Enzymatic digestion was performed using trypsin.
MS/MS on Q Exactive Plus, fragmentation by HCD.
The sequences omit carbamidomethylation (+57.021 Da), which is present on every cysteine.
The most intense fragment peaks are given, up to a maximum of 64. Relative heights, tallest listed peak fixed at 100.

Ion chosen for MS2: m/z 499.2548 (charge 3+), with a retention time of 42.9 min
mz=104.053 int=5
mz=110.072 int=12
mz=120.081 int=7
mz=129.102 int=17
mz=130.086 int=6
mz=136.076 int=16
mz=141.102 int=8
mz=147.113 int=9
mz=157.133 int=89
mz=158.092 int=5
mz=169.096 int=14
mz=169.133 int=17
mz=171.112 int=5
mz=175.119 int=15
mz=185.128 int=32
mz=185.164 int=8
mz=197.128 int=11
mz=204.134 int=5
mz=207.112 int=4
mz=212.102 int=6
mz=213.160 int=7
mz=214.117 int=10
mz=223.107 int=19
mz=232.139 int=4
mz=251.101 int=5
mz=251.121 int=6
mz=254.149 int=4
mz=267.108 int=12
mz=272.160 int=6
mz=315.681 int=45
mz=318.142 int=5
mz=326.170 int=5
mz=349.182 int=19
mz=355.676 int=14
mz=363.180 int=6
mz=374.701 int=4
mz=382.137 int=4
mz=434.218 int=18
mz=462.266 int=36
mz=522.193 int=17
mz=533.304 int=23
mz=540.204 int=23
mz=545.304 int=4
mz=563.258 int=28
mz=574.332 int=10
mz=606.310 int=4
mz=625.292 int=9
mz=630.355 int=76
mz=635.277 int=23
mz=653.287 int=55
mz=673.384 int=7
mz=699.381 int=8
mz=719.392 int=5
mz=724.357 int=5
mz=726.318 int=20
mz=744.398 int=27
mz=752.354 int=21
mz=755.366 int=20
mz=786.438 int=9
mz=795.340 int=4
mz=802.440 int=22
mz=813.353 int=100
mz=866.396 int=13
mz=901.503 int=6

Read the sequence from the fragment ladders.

The precursor at m/z 499.2548 with charge 3+ has a neutral mass of 1494.743 Da.

Start at 19.018 (water plus a proton) and follow the y series from the C-terminus:
y1 175.119: +156.101 = R
y3 349.182: +174.063 = tentatively S + S
y4 462.266: +113.084 = L/I
y5 533.304: +71.038 = A
y6 630.355: +97.051 = P
y7 744.398: +114.043 = N
MH+ - last y ion: 751.35 = unidentified residues

In the b series, reading runs from the N-terminus and begins at a proton (1.007):
b2 267.108: +266.101 = a gap, perhaps E + H
b3 382.137: +115.029 = D
b5 540.204: +158.067 = a gap, perhaps A + S, or G + T
b6 653.287: +113.083 = L/I
b7 752.354: +99.067 = V
b8 866.396: +114.042 = N

Result: [266.101]D[158.067]LVNPAL[174.063]R, incomplete where a mass is shown. L is written for L/I.

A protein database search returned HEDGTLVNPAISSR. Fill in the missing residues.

- HE: calculated 266.102, observed 266.101
- GT: calculated 158.069, observed 158.067
- SS: calculated 174.064, observed 174.063
Peptide mass: 1494.743 Da (calculated).

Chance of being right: 99%
Explained peaks:
mz,ion
175.12,y1
349.18,y3
462.27,y4
533.30,y5
630.36,y6
315.68,y6 2+
744.40,y7
267.11,b2
382.14,b3
540.20,b5
653.29,b6
752.35,b7
866.40,b8
158.09,y1-NH3
522.19,b5-H2O
635.28,b6-H2O
318.14,b6-H2O 2+
625.29,a6
724.36,a7
141.10,PA-CO internal
169.10,PA internal
185.16,LV-CO internal
212.10,NP internal
213.16,LV internal
214.12,VN internal
110.07,H immonium
Probable co-eluting peptide: AISYEAMGR, 2+, precursor 499.24. Ions: b2 185.13, y2 232.14, b3 272.16, y3 363.18, y4 434.22, y5 563.26, y6 726.32, y7 813.35